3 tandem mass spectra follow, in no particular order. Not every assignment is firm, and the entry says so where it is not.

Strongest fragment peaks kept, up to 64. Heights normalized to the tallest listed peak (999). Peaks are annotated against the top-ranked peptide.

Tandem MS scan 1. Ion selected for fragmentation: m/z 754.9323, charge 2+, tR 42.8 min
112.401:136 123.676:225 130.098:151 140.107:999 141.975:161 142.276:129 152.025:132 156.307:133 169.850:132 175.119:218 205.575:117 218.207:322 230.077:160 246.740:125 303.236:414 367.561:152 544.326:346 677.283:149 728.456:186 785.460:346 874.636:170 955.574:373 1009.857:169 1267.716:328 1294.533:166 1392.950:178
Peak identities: no ion series assigned
Sequence: not identified

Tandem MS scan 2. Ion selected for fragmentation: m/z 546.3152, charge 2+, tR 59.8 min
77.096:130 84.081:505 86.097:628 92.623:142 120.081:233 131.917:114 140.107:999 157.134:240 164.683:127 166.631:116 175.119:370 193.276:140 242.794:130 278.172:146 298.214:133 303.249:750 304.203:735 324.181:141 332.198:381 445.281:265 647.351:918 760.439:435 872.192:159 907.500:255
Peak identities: no ion series assigned
Sequence: no confident match

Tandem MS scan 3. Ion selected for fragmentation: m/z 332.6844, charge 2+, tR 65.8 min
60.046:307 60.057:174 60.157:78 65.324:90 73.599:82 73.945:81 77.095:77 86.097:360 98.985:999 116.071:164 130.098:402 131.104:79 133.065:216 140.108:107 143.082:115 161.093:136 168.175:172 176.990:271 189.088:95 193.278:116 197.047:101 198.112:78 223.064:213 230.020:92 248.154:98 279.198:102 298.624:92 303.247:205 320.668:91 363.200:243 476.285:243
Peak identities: no ion series assigned
Sequence: unknown

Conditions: Organism(s): Homo sapiens. Proteins were proteolysed with trypsin. The instrument was Q Exactive HF, and the fragmentation method was HCD.